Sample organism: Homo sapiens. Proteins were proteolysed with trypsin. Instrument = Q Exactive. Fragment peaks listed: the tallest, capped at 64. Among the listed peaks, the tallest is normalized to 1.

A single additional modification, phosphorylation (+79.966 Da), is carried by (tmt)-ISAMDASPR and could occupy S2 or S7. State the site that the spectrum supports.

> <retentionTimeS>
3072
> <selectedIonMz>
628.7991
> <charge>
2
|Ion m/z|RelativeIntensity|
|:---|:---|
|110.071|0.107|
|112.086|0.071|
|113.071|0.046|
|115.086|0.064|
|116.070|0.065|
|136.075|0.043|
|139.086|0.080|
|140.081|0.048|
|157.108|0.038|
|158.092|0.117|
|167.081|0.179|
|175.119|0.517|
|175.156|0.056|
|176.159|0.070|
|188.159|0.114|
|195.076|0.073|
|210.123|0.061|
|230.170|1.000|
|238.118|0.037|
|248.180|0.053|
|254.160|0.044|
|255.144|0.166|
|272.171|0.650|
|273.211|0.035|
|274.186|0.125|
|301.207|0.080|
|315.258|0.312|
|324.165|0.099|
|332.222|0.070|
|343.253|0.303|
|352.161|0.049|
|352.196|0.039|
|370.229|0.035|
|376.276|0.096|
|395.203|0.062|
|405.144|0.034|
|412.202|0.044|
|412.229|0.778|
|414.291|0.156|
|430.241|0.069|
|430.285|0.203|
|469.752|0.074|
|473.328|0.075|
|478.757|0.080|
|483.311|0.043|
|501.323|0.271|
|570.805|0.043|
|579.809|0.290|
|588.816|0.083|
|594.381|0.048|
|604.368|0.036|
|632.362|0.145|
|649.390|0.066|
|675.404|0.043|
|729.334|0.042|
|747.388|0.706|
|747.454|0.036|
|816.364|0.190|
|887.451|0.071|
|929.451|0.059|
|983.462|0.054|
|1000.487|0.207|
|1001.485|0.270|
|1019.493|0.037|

(tmt)-ISAMDAS(ph)PR, with S7 as the site. The assignment to S7 agrees with b2 at 430.285, b3 at 501.323 and b5 at 747.388, while the assignment to S2 does not.

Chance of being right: 99%
Marked peaks:
175.12	y1
272.17	y2
343.25	b1
430.29	b2
501.32	b3
632.36	b4
747.39	b5
157.11	y1-H2O
158.09	y1-NH3
254.16	y2-H2O
255.14	y2-NH3
412.23	y4-H3PO4
729.33	y7-H3PO4
816.36	y8-H3PO4
483.31	b3-H2O
887.45	b7-H3PO4
315.26	a1
473.33	a3
604.37	a4
579.81	parent-H3PO4++
405.14	SAMD internal
112.09	imm(R-NH3)
230.17	intact tag